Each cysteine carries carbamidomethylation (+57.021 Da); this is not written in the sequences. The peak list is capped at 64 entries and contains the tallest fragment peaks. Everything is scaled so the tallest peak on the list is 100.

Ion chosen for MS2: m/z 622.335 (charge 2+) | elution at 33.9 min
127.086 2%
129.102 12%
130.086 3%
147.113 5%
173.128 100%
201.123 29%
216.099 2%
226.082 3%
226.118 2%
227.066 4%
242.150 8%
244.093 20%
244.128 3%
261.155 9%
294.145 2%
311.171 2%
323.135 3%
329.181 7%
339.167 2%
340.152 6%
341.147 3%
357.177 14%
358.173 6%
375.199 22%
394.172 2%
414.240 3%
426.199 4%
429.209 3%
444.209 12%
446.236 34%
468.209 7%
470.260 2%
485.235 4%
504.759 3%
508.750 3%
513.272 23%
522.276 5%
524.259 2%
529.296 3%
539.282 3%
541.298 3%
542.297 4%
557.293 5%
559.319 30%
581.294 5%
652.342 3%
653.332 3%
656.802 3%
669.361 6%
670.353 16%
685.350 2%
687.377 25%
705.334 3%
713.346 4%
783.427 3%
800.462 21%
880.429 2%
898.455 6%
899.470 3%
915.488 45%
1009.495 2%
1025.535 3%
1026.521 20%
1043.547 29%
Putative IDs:
1. SLQDLQLANNK (very high, 99%)
Monoisotopic mass: 1242.6568 Da | Share of listed intensity explained: 86% | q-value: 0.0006 | Source protein: Lumican (Lum, P51886) | Protein's organism: Rattus norvegicus | Residues whose order the peaks leave open: S1-L2
Ion assignments:
127.086 2% "?"
129.102 12% "y1-18"
130.086 3% "y1-17"
147.113 5% "y1"
173.128 100% "a2"
201.123 29% "b2"
216.099 2% "internal QD-28"
226.082 3% "?"
226.118 2% "?"
227.066 4% "?"
242.150 8% "internal LQ"
244.093 20% "internal QD"
244.128 3% "y2-17"
261.155 9% "y2"
294.145 2% "?"
311.171 2% "b3-18"
323.135 3% "?"
329.181 7% "b3"
339.167 2% "?"
340.152 6% "?"
341.147 3% "?"
357.177 14% "internal LQD"
358.173 6% "y3-17"
375.199 22% "y3"
394.172 2% "?"
414.240 3% "?"
426.199 4% "b4-18"
429.209 3% "y4-17"
444.209 12% "b4"
446.236 34% "y4"
468.209 7% "?"
470.260 2% "internal LQDL"
485.235 4% "internal QDLQ"
504.759 3% "?"
508.750 3% "?"
513.272 23% "y9-18^2"
522.276 5% "y9^2"
524.259 2% "?"
529.296 3% "a5"
539.282 3% "b5-18"
541.298 3% "?"
542.297 4% "y5-17"
557.293 5% "b5"
559.319 30% "y5"
581.294 5% "?"
652.342 3% "?"
653.332 3% "?"
656.802 3% "?"
669.361 6% "?"
670.353 16% "y6-17"
685.350 2% "b6"
687.377 25% "y6"
705.334 3% "?"
713.346 4% "?"
783.427 3% "?"
800.462 21% "y7"
880.429 2% "?"
898.455 6% "y8-17"
899.470 3% "?"
915.488 45% "y8"
1009.495 2% "?"
1025.535 3% "y9-18"
1026.521 20% "y9-17"
1043.547 29% "y9"

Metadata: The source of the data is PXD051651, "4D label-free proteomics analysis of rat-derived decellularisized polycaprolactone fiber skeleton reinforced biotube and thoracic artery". This sample is of Rattus norvegicus origin. Experimental condition: material: decellularized polycaprolactone fiber reinforced biotube. The peptides result from digestion with trypsin. Instrument: Orbitrap Fusion; fragmentation: HCD.